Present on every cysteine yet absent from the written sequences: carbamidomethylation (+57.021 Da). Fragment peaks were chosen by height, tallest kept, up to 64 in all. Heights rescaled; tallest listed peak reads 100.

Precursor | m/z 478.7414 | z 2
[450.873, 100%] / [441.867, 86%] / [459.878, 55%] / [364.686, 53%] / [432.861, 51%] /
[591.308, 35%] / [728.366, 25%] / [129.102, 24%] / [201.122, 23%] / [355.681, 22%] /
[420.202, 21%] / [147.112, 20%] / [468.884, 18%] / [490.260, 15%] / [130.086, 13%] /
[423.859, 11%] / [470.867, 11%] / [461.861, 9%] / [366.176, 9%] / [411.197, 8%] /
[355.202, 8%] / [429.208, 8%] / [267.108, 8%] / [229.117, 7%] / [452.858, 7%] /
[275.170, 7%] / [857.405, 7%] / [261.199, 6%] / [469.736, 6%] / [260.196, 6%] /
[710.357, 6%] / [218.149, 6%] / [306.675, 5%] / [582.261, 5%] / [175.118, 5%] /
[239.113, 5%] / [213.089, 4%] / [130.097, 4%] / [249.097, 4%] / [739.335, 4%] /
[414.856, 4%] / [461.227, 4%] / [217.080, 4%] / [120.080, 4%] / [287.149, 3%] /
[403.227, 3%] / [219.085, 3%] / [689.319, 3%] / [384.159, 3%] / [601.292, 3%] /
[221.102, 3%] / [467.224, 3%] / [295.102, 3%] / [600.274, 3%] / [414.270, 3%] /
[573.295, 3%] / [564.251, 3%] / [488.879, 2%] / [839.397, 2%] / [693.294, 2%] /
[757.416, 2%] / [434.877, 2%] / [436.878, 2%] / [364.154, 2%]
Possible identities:
1) VEHTSQGAK - 99%
Elemental formula: C39H65N13O15 | Error: -4.2 ppm | Explained intensity: 41% | Measured neutral mass: 955.468 Da
Labelled peaks: 364.69 y7++; 591.31 y6; 728.37 y7; 129.10 y1-H2O; 201.12 a2; 355.68 y7-H2O++; 420.20 y8-H2O++; 147.11 y1; 490.26 y5; 130.09 y1-NH3; 366.18 b3; 429.21 y8++; 229.12 b2; 275.17 y3; 857.41 y8; 469.74 precursor-H2O++; 710.36 y7-H2O; 218.15 y2; 739.34 b7; 287.15 y6-H2O++; 403.23 y4; 467.22 b4; 573.30 y6-H2O; 839.40 y8-H2O

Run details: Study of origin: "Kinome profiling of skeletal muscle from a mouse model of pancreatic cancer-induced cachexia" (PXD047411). Taxon: Mus musculus. Conditions of this sample: strain: C57BL/6J; material: quadriceps muscle; extract: multiplexed kinase inhibitor bead enrichment. Digest: trypsin. The instrument was Q Exactive HF, and the fragmentation method was HCD.